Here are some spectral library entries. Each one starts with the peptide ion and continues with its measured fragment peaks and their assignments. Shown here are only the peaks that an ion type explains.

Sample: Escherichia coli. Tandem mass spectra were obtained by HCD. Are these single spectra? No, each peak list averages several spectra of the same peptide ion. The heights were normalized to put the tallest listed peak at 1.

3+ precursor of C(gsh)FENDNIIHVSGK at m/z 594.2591
1096.574:0.15 <y10>; 982.533:0.14 <y9>
867.510:0.13 <y8>; 753.461:0.20 <y7>
640.380:0.87 <y6>; 613.314:0.22 <y11(2+)>
604.307:0.22 <y11-18(2+)>; 556.153:0.13 <b2>
548.793:0.21 <y10(2+)>; 527.294:1.00 <y5>
390.236:0.45 <y4>; 350.219:0.17 <int. IHV>
320.692:0.11 <y6(2+)>; 291.167:0.97 <y3>
264.151:0.21 <y5(2+)>; 244.130:0.25 <int. VSG>
204.135:0.33 <y2>; 186.124:0.11 <y2-18>
147.113:0.35 <y1>; 130.087:0.23 <y1-17>
129.103:0.61 <y1-18>
How sure: 0.99

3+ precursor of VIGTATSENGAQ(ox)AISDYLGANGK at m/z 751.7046
1108.569:0.24 <y11>; 1037.528:0.35 <y10>
1001.492:0.13 <b11>; 930.455:0.20 <b10>
924.442:1.00 <y9>; 837.413:0.25 <y8>
722.381:0.22 <y7>; 559.322:0.26 <y6>
446.237:0.47 <y5>; 392.183:0.15 <int. DYL>
343.197:0.14 <int. IGTA>; 318.178:0.18 <y3>
230.114:0.17 <int. GTA>; 213.160:0.48 <b2>
212.103:0.17 <int. GTA-18>; 185.165:0.61 <a2>
How sure: 0.98

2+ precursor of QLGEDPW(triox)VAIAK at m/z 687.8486
832.458:0.24 <y7>; 543.239:0.13 <b5>
526.219:0.26 <b5-17>; 525.231:0.81 <b5-18>
502.230:0.16 <int. PW(triox)VA>; 501.341:0.20 <y5>
431.198:0.10 <int. PW(triox)V>; 428.213:0.09 <b4>
411.187:0.11 <b4-17>; 410.203:0.21 <b4-18>
402.271:0.53 <y4>; 331.234:0.31 <y3>
302.098:0.64 <int. GED>; 284.088:0.37 <int. GED-18>
242.150:0.33 <b2>; 225.123:0.34 <b2-17>
224.139:0.24 <b2-18>; 218.150:0.79 <y2>
214.155:1.00 <a2>; 200.139:0.12 <y2-18>
147.113:0.45 <y1>; 130.087:0.20 <y1-17>
129.102:0.34 <y1-18>; 102.055:0.35 <Imm-E>
101.072:0.32 <a1>
How sure: 0.99